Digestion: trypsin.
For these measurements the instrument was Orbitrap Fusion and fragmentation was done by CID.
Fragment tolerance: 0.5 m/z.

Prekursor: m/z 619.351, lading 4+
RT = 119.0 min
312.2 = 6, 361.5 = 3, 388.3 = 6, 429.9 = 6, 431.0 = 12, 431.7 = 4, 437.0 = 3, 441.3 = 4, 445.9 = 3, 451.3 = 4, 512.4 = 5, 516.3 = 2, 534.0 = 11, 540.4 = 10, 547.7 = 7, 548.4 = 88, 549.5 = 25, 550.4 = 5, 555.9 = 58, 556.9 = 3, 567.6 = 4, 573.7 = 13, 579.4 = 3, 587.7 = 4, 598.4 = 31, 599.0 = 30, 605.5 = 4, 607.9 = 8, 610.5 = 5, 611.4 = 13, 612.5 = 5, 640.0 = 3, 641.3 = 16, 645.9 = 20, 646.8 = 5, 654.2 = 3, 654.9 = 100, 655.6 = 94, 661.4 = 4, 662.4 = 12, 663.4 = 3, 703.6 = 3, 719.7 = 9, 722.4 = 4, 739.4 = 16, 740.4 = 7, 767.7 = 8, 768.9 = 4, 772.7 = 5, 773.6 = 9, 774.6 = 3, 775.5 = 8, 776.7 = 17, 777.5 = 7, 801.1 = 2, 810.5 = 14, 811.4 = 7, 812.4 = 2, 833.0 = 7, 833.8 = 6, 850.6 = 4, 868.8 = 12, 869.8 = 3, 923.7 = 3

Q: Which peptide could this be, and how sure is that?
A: [+304.2071]-DLEITK[+304.2071]ENLAQAVEHR
Assignment confidence: 0.99

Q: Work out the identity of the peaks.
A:
- y2, 312.2
- y3, 441.3
- y4, 540.4
- y5, 611.4
- y6, 739.4
- y7, 810.5
- y11^3, 534.0
- y12^2, 850.6
- b3, 662.4
- b4, 775.5
- b6^2, 654.9
- b7^2, 719.7
- b8^2, 776.7
- b9^2, 833.0
- b10^2, 868.8
- y6-17, 722.4
- y5+i, 612.5
- b3+i, 663.4
- y6+i, 740.4
- y7+i, 811.4

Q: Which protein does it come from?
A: Golgin subfamily B member 1 (GOLGB1, Q14789), residues 2055 to 2070.

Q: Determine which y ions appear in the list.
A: y2, y3, y4, y5, y6, y7, y11 and y12.

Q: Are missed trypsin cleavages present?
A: The enzyme failed to cut after K6, giving a count of 1.